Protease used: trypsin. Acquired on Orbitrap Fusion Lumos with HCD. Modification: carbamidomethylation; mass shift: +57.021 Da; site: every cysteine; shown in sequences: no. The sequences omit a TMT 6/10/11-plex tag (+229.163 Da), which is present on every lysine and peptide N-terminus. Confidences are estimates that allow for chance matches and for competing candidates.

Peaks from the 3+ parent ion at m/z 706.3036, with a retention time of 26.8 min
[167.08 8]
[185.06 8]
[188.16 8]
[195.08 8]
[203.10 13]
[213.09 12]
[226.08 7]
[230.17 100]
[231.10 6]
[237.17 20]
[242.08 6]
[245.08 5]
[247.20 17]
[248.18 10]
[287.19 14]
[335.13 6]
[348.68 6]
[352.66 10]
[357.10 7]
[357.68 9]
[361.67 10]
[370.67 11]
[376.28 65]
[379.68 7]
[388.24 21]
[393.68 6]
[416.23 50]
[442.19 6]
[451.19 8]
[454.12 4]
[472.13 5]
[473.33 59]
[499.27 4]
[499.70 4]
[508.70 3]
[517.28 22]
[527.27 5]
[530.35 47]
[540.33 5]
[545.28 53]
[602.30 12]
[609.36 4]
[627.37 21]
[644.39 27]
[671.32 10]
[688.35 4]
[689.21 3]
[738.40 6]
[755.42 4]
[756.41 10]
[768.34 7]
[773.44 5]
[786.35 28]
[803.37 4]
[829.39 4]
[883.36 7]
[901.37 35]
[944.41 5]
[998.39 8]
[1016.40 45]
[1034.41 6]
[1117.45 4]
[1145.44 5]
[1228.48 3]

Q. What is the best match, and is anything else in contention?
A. GEEGS(ph)DDDETENGPK
Estimated confidence: secure, 99%

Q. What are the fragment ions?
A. 376.28 [y1 +K], 473.33 [y2 +P], 237.17 [y2²⁺], 530.35 [y3 +G], 644.39 [y4 +N], 773.44 [y5 +E], 287.19 [b1 +G], 416.23 [b2 +E], 545.28 [b3 +E], 602.30 [b4 +G], 627.37 [y4-NH3], 755.42 [y5-H2O], 756.41 [y5-NH3], 527.27 [b3-H2O], 671.32 [b5-H3PO4], 786.35 [b6-H3PO4], 901.37 [b7-H3PO4], 1016.40 [b8-H3PO4], 1145.44 [b9-H3PO4], 388.24 [a2], 517.28 [a3], 203.10 [int ET-CO], 213.09 [int ET-H2O], 231.10 [int ET], 245.08 [int DE], 230.17 [tag ion]